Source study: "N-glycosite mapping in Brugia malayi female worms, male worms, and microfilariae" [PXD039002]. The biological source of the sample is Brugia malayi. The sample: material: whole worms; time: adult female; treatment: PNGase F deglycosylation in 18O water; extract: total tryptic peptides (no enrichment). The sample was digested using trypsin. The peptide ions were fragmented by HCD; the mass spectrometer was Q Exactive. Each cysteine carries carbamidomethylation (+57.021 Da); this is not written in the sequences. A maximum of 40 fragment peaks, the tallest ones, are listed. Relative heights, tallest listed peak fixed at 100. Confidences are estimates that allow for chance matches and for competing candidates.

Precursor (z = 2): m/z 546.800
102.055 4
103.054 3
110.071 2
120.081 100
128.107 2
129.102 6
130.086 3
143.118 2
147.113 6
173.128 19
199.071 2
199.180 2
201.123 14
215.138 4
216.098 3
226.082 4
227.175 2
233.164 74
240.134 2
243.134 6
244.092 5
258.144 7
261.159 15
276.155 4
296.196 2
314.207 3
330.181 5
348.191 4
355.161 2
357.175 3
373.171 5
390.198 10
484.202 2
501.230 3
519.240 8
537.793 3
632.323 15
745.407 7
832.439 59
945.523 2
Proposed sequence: FISILENEK (very high, 99%)
Modifications: none | Chemical formula: C50H81N11O16 | Monoisotopic mass: 1091.5863 Da | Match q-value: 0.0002 | From protein: Bm9051 (Bm9051, A0A0H5S3H8) | Observed mass: 1091.585 Da | Order not shown by the fragments: none
Matched peaks: Imm-E 102.055, Imm-F 120.081, y1-H2O 129.102, y1-NH3 130.086, y1 147.113, int(IS-CO) 173.128, int(IL-CO) 199.180, int(IS) 201.123, int(LE-CO) 215.138, int(EN-CO) 216.098, int(EN-H2O) 226.082, int(IL) 227.175, a2 233.164, int(LE) 243.134, int(EN) 244.092, y2-H2O 258.144, b2 261.159, y2 276.155, int(ISI-H2O) 296.196, int(ISI) 314.207, b3-H2O 330.181, b3 348.191, int(LEN) 357.175, y3-NH3 373.171, y3 390.198, y4-H2O 501.230, y4 519.240, prec-H2O^2 537.793, y5 632.323, y6 745.407, y7 832.439, y8 945.523